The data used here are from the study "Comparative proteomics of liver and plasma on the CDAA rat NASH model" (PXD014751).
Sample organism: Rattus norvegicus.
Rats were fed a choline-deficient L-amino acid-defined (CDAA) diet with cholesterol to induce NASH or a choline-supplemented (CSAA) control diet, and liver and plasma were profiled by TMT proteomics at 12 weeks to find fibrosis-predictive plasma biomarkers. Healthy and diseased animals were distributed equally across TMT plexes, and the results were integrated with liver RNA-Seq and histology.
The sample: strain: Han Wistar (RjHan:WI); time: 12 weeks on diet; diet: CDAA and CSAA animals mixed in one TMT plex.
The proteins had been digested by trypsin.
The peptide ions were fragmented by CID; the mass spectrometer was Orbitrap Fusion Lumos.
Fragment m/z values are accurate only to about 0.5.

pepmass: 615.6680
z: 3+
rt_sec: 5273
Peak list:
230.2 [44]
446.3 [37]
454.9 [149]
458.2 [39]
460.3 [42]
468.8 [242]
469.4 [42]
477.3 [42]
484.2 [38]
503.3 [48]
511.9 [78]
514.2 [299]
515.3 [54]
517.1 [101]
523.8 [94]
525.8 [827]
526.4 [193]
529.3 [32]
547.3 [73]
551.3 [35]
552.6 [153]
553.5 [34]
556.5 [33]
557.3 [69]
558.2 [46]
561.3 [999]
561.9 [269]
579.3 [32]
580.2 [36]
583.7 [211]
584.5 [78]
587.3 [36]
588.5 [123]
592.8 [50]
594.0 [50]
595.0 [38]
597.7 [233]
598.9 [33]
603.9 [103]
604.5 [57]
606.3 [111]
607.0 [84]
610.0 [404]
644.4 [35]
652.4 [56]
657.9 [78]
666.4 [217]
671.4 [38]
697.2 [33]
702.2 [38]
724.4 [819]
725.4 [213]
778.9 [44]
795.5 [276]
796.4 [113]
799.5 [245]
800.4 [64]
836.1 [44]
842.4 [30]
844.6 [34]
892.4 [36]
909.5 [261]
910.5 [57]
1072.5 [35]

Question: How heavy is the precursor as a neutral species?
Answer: The m/z less the proton mass (1.00728), all multiplied by 3, is 1843.982 Da.

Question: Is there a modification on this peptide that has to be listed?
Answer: Yes. What should be reported: a TMT 6/10/11-plex tag on the N-terminus.

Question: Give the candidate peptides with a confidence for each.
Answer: [+229.1629]-EVVNQHNAPIPQGGR
Confidence: 99%

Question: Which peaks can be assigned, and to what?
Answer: b8^2 561.3, b7^2 525.8, y7 724.4, y5 514.2, y8 795.5, y9 909.5, b5 799.5, b6^2 468.8, b10^2 666.4, y7 iso1 725.4, y8 iso1 796.4, y10^2 523.8, b3 557.3, b5 iso1 800.4, y9 iso1 910.5, y5 iso1 515.3, b14^2 836.1, b12^2 778.9, b2 458.2, b4 671.4, y9-17 892.4

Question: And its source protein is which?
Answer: Protein transport protein SEC23 (Sec23b, A0A8I5ZKS5), residues 464 to 478 (shared; other genes: 1).

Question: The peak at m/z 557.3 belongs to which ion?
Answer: The ion b3 gives the peak at m/z 557.3; it corresponds to the first 3 residues (EVV), charge 1+.

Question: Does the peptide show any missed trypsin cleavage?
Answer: None present.